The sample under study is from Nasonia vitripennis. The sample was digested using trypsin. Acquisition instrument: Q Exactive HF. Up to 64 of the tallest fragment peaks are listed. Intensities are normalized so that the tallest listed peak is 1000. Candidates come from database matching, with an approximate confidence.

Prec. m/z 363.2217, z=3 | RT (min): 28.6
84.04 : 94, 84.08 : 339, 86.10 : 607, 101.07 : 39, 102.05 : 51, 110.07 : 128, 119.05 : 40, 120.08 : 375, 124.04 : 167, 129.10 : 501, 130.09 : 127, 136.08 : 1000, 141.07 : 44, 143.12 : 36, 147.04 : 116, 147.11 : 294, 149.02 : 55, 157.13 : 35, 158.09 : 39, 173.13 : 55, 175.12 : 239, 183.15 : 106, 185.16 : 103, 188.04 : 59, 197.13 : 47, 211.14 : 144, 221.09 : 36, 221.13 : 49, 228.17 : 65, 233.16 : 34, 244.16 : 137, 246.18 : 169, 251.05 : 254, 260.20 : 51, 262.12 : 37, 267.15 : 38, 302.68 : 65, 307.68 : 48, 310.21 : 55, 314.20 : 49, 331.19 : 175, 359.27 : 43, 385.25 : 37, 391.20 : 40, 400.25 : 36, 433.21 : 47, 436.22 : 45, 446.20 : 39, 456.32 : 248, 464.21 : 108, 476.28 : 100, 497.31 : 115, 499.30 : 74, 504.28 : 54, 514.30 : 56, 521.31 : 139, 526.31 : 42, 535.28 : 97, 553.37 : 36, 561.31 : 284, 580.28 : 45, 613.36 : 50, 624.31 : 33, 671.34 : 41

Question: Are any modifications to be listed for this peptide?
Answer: No.

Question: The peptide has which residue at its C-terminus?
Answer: K, that is, lysine.

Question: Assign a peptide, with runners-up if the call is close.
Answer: VKYSGPPIVK 0.99

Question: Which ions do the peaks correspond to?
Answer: 84.08 [Imm-K-NH3]; 86.10 [Imm-L/I]; 129.10 [y1-H2O]; 130.09 [y1-NH3]; 136.08 [Imm-Y]; 147.11 [y1]; 211.14 [b2-NH3]; 228.17 [b2]; 246.18 [y2]; 310.21 [internal-PIV]; 359.27 [y3]; 436.22 [internal-KYSG]; 456.32 [y4]; 535.28 [b5]; 553.37 [y5]

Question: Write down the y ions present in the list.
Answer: y1, y2, y3, y4 and y5.

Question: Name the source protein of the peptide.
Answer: Protein RCC2 homolog (100119107, A0A7M7QRQ6), residues 217 to 226.

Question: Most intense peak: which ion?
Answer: The ion Imm-Y accounts for m/z 136.08: the immonium ion of tyrosine.